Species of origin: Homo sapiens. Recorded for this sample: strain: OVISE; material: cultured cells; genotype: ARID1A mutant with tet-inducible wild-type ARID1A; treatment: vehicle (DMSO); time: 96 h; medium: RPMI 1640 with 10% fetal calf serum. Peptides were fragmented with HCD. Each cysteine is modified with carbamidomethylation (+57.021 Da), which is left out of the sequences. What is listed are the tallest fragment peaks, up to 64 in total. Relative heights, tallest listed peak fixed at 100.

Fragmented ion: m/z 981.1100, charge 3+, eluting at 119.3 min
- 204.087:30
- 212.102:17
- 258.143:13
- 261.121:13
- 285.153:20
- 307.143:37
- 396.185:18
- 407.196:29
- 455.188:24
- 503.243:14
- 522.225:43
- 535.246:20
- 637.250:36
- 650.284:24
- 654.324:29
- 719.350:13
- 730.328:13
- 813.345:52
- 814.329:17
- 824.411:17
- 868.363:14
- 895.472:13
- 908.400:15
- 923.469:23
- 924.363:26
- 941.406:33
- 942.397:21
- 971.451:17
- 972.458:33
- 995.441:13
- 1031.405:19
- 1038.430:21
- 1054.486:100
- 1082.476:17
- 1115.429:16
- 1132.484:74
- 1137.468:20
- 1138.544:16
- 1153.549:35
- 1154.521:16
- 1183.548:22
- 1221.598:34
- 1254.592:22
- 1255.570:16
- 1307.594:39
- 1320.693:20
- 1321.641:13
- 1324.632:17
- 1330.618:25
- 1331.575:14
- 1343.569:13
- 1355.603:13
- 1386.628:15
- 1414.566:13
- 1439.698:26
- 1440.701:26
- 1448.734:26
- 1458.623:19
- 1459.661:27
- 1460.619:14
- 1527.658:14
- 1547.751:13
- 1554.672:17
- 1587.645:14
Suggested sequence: SLNNCAAHYTPNAGDTTVLQYDDICK
Match confidence: fairly high, 90%
Modified residues: only the fixed ones | Calculated monoisotopic mass: 2940.3018 Da | Precursor error: +2.2 ppm | Intensity explained: 32% | Cleavages seen: 11 of 25
Fragment matches: 307.143 [y2], 535.246 [y4], 650.284 [y5], 813.345 [y6], 941.406 [y7], 1054.486 [y8], 1153.549 [y9], 1254.592 [y10], 868.363 [b8], 1132.484 [b10], 1343.569 [b12], 924.363 [y7-NH3], 455.188 [int(PNAGD)]